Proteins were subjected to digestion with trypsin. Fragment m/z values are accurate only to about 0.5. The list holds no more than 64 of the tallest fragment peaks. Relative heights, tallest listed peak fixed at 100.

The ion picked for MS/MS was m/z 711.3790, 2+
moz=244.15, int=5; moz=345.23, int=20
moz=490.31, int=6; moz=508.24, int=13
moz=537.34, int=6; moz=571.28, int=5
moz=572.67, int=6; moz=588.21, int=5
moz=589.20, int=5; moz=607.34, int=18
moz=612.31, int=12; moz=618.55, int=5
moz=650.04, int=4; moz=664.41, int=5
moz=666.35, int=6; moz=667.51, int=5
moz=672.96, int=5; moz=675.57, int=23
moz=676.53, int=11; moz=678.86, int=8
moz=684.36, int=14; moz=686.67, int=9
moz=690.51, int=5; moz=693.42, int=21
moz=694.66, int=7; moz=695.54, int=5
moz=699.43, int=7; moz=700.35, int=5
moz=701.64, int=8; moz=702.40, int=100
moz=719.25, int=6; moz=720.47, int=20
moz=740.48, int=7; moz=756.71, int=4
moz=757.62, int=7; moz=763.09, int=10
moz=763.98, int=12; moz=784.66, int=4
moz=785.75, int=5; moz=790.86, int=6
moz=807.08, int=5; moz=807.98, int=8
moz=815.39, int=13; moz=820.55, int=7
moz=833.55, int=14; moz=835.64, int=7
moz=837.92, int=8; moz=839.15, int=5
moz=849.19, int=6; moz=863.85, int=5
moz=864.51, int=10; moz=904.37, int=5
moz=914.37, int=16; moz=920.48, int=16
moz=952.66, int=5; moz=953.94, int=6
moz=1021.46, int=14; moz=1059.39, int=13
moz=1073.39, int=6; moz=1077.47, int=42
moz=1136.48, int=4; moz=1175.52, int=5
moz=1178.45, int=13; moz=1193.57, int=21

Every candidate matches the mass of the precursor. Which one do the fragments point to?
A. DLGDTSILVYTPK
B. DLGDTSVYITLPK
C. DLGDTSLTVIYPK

Choice A (DLGDTSILVYTPK).

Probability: 99%
Fragment assignments: {"244.15": "y2", "345.23": "y3", "490.31": "y4-18", "508.24": "y4", "571.28": "b6-18", "589.20": "b6", "607.34": "y5", "684.36": "b7-18", "702.40": "precursor-18^2", "720.47": "y6", "815.39": "b8", "833.55": "y7", "914.37": "b9", "920.48": "y8", "1021.46": "y9", "1077.47": "b10", "1175.52": "y11-18", "1178.45": "b11", "1193.57": "y11"}